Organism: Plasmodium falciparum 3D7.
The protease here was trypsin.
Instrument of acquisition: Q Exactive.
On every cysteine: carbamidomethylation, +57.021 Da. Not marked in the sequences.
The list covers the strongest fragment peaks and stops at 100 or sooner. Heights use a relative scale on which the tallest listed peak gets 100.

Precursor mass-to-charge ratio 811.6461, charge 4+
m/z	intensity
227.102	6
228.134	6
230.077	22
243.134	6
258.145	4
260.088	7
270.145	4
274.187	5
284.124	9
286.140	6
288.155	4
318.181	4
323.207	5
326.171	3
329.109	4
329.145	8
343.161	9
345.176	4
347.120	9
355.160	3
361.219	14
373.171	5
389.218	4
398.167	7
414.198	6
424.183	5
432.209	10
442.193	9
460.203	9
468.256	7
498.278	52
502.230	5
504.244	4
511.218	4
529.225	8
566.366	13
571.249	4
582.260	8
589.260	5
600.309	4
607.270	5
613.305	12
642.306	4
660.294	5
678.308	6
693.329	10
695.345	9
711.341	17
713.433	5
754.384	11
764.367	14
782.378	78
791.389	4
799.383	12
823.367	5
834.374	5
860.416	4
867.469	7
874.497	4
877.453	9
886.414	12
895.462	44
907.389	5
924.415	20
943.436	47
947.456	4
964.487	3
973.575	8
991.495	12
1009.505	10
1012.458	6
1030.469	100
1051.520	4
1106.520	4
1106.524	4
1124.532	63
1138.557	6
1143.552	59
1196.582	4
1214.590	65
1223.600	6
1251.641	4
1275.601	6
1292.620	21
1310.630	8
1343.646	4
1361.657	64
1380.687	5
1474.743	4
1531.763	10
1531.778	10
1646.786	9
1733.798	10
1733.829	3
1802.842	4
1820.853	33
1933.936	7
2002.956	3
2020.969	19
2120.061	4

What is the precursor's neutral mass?
A neutral mass of 3242.555 Da follows from (m/z − 1.00728) × 4.

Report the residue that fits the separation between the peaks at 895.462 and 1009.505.
The residue matching the gap of 114.043 is asparagine (N), residue mass 114.043.

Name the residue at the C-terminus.
R = arginine.

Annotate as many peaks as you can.
y9 (1030.469) | b8 (782.378) | y11 (1214.590) | y12 (1361.657) | b11 (1124.532) | y10 (1143.552) | y4 (498.278) | y8 (943.436) | b9 (895.462) | y17 (1820.853) | internal ND (230.077) | b13-H2O (1292.620) | y19 (2020.969) | b7 (711.341) | b8-H2O (764.367) | y3 (361.219) | y6 (799.383) | b10-H2O (991.495) | y5 (613.305) | y7 (886.414) | a8 (754.384) | y14 (1531.763) | b10 (1009.505) | b7-H2O (693.329) | y15 (1646.786) | internal IND (343.161) | internal SSDG (347.120) | b9-H2O (877.453) | b13 (1310.630) | internal NDV (329.145) | a9 (867.469) | y18 (1933.936) | internal SDG (260.088) | b12 (1223.600) | y9-H2O (1012.458) | internal DGL (286.140) | internal AIND (414.198) | internal IN (228.134) | internal SDGL (373.171) | y2 (274.187) | internal GLF (318.181) | y13 (1474.743) | b11-H2O (1106.524) | internal SIS-H2O (270.145) | y11-H2O (1196.582) | internal SIS (288.155) | internal LSGS (345.176) | internal GLFA (389.218) | y20-H2O^2 (1051.520) | y17-H2O (1802.842) | y12-H2O (1343.646) | internal LSG (258.145) | y16 (1733.829) | y19-H2O (2002.956)

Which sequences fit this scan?
1. SLTGHSQAINDVSISSDGLFALSGSWDHSVR	99%